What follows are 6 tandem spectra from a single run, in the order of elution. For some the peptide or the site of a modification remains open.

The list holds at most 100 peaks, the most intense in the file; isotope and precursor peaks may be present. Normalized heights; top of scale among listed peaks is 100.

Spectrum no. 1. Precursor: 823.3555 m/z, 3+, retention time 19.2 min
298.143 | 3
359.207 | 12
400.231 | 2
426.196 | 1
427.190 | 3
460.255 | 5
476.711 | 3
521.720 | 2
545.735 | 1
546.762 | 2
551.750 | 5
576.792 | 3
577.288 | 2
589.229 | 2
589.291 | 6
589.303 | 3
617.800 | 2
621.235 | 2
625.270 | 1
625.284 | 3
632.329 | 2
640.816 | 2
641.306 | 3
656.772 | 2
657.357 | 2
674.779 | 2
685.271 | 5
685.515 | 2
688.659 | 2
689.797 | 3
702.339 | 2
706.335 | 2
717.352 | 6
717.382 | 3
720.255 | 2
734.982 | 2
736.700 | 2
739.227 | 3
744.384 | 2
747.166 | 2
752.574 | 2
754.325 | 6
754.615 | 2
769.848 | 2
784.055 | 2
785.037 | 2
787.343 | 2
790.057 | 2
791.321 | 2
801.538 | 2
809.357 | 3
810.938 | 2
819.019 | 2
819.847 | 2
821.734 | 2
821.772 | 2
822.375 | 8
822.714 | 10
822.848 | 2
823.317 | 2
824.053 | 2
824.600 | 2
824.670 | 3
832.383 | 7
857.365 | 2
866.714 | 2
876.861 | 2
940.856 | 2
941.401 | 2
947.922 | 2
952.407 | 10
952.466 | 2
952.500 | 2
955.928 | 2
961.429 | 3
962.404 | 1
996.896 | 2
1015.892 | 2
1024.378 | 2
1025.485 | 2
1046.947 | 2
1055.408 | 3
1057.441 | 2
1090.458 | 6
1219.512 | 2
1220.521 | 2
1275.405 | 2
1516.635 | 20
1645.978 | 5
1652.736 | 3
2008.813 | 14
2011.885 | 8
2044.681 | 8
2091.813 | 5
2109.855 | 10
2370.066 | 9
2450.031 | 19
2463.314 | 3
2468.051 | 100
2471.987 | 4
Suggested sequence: AAKLSEGS(ph)QPAEEEEDQETPSR
Estimated confidence: 0.95
Matched peaks:
* 359.207 = y3
* 426.196 = int QPAE
* 460.255 = y4
* 476.711 = b9++
* 545.735 = y9++
* 551.750 = b11-H2O++
* 589.291 = y5
* 625.270 = b12++
* 640.816 = b13-H3PO4++
* 657.357 = b7
* 674.779 = y11++
* 685.271 = int PAEEEE
* 689.797 = b13++
* 717.352 = y6
* 754.325 = b14++
* 769.848 = b15-H3PO4++
* 832.383 = y7
* 857.365 = y15-H3PO4++
* 952.407 = b9
* 955.928 = b18-H3PO4++
* 961.429 = y8
* 1055.408 = b19++
* 1090.458 = y9
* 1219.512 = y10
* 1220.521 = y10 isotope
* 1516.635 = y13
* 2008.813 = b18
* 2011.885 = b19-H3PO4
* 2091.813 = b19-H2O
* 2109.855 = b19
* 2468.051 = precursor

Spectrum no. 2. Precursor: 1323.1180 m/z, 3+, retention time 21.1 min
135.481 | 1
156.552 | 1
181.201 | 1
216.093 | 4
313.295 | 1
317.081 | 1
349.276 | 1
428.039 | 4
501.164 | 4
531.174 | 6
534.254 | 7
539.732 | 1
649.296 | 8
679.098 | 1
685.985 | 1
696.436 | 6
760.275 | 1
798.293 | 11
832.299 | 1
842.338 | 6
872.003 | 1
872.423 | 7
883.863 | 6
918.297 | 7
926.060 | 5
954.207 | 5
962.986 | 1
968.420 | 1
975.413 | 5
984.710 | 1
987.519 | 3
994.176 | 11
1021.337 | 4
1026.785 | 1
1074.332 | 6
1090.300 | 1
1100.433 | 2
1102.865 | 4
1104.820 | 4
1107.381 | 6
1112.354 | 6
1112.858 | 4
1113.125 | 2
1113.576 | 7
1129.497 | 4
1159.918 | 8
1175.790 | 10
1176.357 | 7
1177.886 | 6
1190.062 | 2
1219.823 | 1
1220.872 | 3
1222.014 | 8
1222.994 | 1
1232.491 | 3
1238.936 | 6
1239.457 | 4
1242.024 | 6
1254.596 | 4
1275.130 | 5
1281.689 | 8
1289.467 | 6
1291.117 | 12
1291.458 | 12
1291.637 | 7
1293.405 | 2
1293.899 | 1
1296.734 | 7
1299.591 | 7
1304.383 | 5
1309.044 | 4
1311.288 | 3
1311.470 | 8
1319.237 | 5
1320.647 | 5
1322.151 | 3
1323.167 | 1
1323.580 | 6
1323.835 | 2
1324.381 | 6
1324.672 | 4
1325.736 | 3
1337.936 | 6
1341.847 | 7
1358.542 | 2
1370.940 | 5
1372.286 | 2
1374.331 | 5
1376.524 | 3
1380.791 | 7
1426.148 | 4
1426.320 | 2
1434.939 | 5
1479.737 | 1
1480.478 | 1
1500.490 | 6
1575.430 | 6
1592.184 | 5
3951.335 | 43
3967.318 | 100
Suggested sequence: LPEEDEEEEEEEEEGEDDEDADNDDNS(ph)GC(cam)SGENK
Estimated confidence: 0.50
Other candidates: LPEEDEEEEEEEEEGEDDEDADNDDNSGC(cam)S(ph)GENK (0.05)
Matched peaks (top candidate):
* 534.254 = y5
* 842.338 = b7
* 918.297 = y8
* 1074.332 = y19-H2O++
* 1100.433 = b9
* 1102.865 = y20-H2O++
* 1176.357 = y21++
* 3967.318 = precursor

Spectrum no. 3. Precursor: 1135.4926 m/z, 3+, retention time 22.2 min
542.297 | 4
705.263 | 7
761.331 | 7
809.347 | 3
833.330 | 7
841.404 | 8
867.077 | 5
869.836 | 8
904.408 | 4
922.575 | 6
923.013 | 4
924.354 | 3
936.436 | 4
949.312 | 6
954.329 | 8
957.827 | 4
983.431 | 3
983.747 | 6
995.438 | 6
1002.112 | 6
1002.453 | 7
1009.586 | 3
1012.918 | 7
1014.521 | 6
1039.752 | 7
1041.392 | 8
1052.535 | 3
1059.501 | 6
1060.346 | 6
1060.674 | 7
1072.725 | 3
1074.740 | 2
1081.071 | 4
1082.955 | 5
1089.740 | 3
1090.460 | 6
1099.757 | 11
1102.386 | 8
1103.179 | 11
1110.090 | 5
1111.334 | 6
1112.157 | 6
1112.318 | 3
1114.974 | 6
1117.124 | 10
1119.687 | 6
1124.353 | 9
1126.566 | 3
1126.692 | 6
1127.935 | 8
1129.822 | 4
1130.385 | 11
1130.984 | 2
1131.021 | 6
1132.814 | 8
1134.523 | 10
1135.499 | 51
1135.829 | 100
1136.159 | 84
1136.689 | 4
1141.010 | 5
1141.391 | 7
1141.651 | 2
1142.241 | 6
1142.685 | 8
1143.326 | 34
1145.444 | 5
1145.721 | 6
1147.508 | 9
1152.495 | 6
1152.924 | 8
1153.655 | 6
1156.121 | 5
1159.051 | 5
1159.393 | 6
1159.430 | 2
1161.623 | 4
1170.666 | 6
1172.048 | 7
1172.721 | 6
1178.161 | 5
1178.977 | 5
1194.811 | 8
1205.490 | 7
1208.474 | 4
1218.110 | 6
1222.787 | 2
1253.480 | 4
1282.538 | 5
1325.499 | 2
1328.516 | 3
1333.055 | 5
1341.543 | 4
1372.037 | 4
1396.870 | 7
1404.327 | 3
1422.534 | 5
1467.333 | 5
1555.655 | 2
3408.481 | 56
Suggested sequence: NAVASVQNGPGGGPSSSSIGSASKSDES(ph)STEETDK
Estimated confidence: 0.20
Other candidates: NAVASVQNGPGGGPSSSSIGSASKS(ph)DESSTEETDK (0.15); NAVASVQNGPGGGPSSSSIGSAS(ph)KSDESSTEETDK (0.10)
Matched peaks (top candidate):
* 542.297 = b6
* 809.347 = y7
* 841.404 = b9
* 1012.918 = y19++
* 1129.822 = precursor-NH3+++
* 1135.499 = precursor+++
* 1135.829 = precursor+++ isotope
* 1136.159 = precursor+++ 2nd isotope
* 1205.490 = y24++
* 1282.538 = y26++
* 1333.055 = b29-H2O++

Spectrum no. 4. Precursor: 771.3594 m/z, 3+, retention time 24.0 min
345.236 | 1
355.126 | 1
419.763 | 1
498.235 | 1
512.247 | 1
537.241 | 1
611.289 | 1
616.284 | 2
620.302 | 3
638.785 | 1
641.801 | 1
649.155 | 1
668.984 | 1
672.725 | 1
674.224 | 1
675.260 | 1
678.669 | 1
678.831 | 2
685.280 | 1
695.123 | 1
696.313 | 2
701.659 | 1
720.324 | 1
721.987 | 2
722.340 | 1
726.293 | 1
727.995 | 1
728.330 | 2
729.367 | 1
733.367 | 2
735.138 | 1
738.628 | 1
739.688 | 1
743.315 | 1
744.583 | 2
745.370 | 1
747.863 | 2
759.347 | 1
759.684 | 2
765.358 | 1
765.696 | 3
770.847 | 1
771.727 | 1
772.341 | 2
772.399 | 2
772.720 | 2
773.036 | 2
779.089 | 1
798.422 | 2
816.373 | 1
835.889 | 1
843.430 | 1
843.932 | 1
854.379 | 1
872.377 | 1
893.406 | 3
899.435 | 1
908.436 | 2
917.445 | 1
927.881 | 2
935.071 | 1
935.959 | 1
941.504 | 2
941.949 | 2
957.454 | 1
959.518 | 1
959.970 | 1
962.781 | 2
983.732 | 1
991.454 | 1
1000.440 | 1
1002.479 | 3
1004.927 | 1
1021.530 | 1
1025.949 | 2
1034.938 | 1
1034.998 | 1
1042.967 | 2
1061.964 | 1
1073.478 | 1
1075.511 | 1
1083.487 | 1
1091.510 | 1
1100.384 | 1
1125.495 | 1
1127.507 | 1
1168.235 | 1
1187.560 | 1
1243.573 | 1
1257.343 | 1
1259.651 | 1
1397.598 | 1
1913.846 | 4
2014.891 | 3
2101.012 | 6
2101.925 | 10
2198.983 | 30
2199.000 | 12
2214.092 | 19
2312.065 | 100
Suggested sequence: IPSTENSSQEIS(ph)VEERTPTK
Estimated confidence: 0.60
Other candidates: IPSTENSSQEISVEERT(ph)PTK (0.25)
Matched peaks (top candidate):
* 620.302 = y10++
* 765.358 = precursor-H2O+++
* 816.373 = b8
* 835.889 = y14++
* 843.430 = y7-NH3
* 908.436 = y16-H3PO4++
* 941.504 = y8-H2O
* 959.518 = y8
* 1002.479 = y18-H3PO4++
* 1073.478 = b10
* 1083.487 = b19++
* 1913.846 = y16
* 2014.891 = y17
* 2101.012 = y19-H3PO4
* 2101.925 = y18
* 2198.983 = y19
* 2312.065 = precursor

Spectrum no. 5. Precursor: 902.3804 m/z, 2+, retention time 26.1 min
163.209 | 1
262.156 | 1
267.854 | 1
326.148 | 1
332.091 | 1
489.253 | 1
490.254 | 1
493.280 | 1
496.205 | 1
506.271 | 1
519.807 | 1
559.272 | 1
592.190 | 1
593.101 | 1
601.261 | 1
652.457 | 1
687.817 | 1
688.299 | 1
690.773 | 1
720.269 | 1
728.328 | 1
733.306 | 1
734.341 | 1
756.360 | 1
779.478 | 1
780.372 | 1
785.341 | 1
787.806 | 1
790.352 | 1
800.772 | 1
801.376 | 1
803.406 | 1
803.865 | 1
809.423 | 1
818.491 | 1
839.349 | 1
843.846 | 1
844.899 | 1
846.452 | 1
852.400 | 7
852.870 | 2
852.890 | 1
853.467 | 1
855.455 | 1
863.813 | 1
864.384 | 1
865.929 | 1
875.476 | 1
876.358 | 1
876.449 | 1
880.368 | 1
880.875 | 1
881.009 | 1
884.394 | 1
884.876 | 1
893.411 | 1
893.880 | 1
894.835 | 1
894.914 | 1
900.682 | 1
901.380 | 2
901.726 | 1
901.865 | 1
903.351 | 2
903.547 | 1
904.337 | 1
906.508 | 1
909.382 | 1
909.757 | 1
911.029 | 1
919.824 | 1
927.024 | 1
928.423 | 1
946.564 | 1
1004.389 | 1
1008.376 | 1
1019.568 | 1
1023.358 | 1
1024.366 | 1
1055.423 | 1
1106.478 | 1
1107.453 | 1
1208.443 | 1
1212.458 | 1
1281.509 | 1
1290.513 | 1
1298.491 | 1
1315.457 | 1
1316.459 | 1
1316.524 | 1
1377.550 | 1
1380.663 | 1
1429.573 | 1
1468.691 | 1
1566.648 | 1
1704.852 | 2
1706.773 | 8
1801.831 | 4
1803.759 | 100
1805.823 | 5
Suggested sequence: THSTSSSLGSGES(ph)PFSR
Estimated confidence: 0.35
Other candidates: THSTSSSLGSGESPFS(ph)R (0.10); THSTSSS(ph)LGSGESPFSR (0.10); THSTSSSLGS(ph)GESPFSR (0.05)
Matched peaks (top candidate):
* 326.148 = b3
* 489.253 = y4-NH3
* 506.271 = y4
* 601.261 = b6
* 688.299 = b7
* 734.341 = y15-H3PO4++
* 801.376 = b8
* 893.880 = precursor-NH3++
* 1290.513 = y12
* 1298.491 = b13
* 1377.550 = y13
* 1380.663 = y14-H3PO4
* 1803.759 = precursor

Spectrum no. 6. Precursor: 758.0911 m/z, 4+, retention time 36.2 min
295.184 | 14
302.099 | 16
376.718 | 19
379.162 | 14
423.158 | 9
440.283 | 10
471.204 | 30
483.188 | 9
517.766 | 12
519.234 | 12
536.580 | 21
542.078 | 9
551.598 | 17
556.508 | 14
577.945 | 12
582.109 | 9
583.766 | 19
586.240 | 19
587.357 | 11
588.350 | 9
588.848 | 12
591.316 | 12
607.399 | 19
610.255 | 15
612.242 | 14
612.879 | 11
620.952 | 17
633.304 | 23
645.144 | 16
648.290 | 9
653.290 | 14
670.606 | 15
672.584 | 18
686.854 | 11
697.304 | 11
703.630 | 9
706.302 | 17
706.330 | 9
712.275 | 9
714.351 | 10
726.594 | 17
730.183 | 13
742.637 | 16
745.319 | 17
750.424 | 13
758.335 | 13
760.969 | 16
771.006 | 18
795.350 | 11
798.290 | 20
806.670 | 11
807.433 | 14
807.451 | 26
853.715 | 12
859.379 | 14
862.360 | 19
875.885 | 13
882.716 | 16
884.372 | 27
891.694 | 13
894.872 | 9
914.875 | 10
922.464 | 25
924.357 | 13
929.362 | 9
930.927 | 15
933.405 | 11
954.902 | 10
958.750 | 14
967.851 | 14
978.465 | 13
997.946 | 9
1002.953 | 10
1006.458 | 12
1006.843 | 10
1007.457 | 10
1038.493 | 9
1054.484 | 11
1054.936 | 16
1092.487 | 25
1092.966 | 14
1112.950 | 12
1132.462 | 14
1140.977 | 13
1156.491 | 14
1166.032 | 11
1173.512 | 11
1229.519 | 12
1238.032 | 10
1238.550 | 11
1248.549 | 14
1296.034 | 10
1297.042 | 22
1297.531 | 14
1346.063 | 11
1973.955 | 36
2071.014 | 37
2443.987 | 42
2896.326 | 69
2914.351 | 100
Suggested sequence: EKENGFSS(ph)PPQIKDEPEDDGYFVPPK
Estimated confidence: 0.70
Other candidates: EKENGFS(ph)SPPQIKDEPEDDGYFVPPK (0.20)
Matched peaks (top candidate):
* 440.283 = y4
* 583.766 = y10++
* 587.357 = y5
* 745.319 = y13-H2O++
* 750.424 = y6
* 807.433 = y7
* 922.464 = y8
* 978.465 = y17-H2O++
* 1973.955 = y17
* 2071.014 = y18

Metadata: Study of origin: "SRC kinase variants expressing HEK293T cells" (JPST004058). The sample was taken from Homo sapiens. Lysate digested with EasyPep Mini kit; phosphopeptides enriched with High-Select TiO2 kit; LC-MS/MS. Protein cleavage by trypsin.